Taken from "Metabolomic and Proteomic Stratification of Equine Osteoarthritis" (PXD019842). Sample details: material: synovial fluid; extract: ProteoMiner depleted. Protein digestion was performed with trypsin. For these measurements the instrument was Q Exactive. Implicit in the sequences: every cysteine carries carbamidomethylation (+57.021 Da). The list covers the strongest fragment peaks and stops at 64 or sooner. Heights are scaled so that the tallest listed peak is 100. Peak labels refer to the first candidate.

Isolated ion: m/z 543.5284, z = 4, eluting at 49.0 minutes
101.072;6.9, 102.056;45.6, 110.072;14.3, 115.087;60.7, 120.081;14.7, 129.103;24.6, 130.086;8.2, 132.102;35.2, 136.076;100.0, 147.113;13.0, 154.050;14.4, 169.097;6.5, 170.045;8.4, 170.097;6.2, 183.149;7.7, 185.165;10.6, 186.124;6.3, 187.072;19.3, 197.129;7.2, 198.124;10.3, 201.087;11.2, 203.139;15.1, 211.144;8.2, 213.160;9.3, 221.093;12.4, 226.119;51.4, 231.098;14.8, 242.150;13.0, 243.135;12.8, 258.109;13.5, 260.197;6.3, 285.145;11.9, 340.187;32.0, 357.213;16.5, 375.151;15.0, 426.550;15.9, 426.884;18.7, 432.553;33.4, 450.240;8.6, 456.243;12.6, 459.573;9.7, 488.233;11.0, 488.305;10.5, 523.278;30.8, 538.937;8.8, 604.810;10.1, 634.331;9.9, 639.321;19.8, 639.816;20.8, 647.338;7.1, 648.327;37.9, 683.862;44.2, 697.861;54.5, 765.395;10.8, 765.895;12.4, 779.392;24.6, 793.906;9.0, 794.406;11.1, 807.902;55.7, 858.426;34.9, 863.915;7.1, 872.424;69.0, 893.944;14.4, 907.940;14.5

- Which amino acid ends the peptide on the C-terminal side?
  Leucine or isoleucine (L/I).

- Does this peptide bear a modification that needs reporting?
  Modifications to report: none.

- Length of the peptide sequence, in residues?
  The peptide has 19 residues.

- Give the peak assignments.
  132.102,y1
357.213,y3
523.278,b9^2
604.810,b10^2
648.327,b11^2
432.553,b11^3
697.861,b12^2
779.392,b13^2
807.902,b14^2
538.937,b14^3
872.424,b15^2
907.940,b16^2
242.150,y2-H2O
243.135,y2-NH3
340.187,y3-NH3
639.321,b11-H2O^2
639.816,b11-NH3^2
863.915,b15-NH3^2
169.097,int PA
187.072,int GE
198.124,int PQ-CO
201.087,int EA
221.093,int YG
226.119,int PQ
258.109,int GEA
101.072,Q immonium
102.056,E immonium
110.072,H immonium
136.076,Y immonium

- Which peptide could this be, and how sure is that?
  CPGRRPAIHYSVYGEAPQI
Confidence: 99%
Next best: none close

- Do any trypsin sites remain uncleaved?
  Cleavage did not occur after R4; the total is 1.

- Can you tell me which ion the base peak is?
  Peak m/z 136.076 -> Y immonium: the immonium ion of tyrosine.